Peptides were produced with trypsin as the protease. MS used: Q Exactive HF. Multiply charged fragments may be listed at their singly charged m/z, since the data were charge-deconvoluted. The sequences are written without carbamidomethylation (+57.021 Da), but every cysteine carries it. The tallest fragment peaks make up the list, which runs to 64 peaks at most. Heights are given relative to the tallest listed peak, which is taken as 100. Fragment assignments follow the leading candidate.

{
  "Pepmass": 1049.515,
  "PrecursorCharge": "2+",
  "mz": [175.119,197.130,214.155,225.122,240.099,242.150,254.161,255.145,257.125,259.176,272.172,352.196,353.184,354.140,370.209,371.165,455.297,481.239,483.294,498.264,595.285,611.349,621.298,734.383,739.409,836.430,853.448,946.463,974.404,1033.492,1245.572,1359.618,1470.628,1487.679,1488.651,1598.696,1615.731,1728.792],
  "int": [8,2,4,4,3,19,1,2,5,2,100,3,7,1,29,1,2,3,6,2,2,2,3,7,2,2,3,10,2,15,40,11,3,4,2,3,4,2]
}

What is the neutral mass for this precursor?
Neutral mass: 2097.015 Da; formula: (m/z − 1.00728) × 2.

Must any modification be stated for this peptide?
No, nothing to report.

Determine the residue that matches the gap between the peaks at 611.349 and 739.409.
Taking the difference yields 128.060, in agreement with glutamine (Q), residue mass 128.059.

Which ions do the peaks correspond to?
y1+ (175.119); y2+ (272.172); y5+ (621.298); y6+ (734.383); y8+ (946.463); y9+ (1033.492); y11+ (1245.572); y12+ (1359.618); y13+ (1487.679); y14+ (1615.731); b2+ (242.150); b3+ (370.209); b4+ (483.294); b5+ (611.349); b6+ (739.409); b7+ (853.448); y2-H2O+ (254.161); y2-NH3+ (255.145); y14-NH3+ (1598.696); b2-NH3+ (225.122); b3-H2O+ (352.196); b3-NH3+ (353.184); b7-NH3+ (836.430); a2+ (214.155); a4+ (455.297); int QQ (257.125); int QQN (371.165); int QQIQ (498.264)

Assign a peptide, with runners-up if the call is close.
LQQIQQNPDSPDLFSDPR
Estimated probability: 99%

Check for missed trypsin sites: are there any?
None present.